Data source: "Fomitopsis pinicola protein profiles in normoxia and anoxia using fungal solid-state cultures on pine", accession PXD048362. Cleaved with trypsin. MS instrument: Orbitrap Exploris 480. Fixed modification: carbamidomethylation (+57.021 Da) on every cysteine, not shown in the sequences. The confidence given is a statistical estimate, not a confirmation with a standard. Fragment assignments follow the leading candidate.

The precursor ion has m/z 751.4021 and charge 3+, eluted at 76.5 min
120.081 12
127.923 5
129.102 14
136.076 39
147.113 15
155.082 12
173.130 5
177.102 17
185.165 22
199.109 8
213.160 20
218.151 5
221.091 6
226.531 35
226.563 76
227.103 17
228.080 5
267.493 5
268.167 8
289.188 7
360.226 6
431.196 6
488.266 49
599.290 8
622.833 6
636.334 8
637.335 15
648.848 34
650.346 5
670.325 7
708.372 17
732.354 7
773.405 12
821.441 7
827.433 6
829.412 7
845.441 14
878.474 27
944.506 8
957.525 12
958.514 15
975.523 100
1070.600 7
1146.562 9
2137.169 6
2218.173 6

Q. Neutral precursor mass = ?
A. In daltons, 2251.184, from (m/z − 1.00728) × 3.

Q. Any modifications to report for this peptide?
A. No, there is none to report.

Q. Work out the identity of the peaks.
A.
147.113	y1 +K
218.151	y2 +A
289.188	y3 +A
360.226	y4 +A
637.335	y6 +NY
708.372	y7 +A
821.441	y8 +L
878.474	y9 +G
975.523	y10 +P
488.266	y10++
213.160	b2 +IV
845.441	b9
944.506	b10 +V
129.102	y1-H2O
958.514	y10-NH3
827.433	b9-H2O
1146.562	b12-H2O
185.165	a2
155.082	int. PG
221.091	int. YG
268.167	int. GLP
136.076	Imm-Y

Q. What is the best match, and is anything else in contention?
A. {"IVTTSSQAGVYGLPGLANYAAAK": "firm"}